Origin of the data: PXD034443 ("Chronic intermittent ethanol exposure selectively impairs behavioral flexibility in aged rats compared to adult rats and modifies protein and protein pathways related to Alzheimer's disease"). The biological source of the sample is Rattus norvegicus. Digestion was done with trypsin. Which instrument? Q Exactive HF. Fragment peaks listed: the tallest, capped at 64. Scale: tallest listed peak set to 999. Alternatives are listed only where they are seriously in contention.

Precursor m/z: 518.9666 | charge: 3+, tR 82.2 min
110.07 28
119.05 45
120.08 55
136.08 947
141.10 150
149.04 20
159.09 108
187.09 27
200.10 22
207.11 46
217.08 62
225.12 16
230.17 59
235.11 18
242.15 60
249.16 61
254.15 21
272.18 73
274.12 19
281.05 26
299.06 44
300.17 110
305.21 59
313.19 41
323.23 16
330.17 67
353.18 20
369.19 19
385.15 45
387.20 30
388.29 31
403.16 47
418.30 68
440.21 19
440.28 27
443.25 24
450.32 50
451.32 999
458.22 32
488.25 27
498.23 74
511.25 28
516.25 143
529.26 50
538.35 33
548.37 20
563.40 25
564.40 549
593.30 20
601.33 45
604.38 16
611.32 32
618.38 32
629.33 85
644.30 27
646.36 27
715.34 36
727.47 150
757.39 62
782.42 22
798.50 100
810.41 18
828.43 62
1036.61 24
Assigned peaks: 451.32 y(1) | 136.08 imm. Y | 564.40 y(2) | 727.47 y(3) | 516.25 b(4) | 300.17 b(2) | 159.09 imm. W | 798.50 y(4) | 629.33 b(5) | 498.23 b(4)-H2O | 272.18 a(2) | 330.17 int SEL | 828.43 b(7) | 217.08 int SE | 757.39 b(6) | 242.15 int LQ | 305.21 cleaved tag | 403.16 int WSE | 207.11 int AY-CO | 601.33 a(5) | 385.15 int WSE-H2O | 313.19 int LQA | 611.32 b(5)-H2O | 458.22 int SELQ | 387.20 b(3) | 488.25 a(4) | 200.10 int QA | 274.12 int WS | 369.19 b(3)-H2O | 810.41 b(7)-H2O | 235.11 int AY
Putative peptide: IWSELQAYIK(tmtpro)
Estimated probability: 0.99
PTMs: a TMTpro tag on K10; Elemental formula: C68[13C]7H116N14[15N]2O19; Precursor mass error: +0.1 ppm; Share of listed intensity explained: 78%; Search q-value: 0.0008; Taxon: Rattus norvegicus; Residues whose order the peaks leave open: I1-W2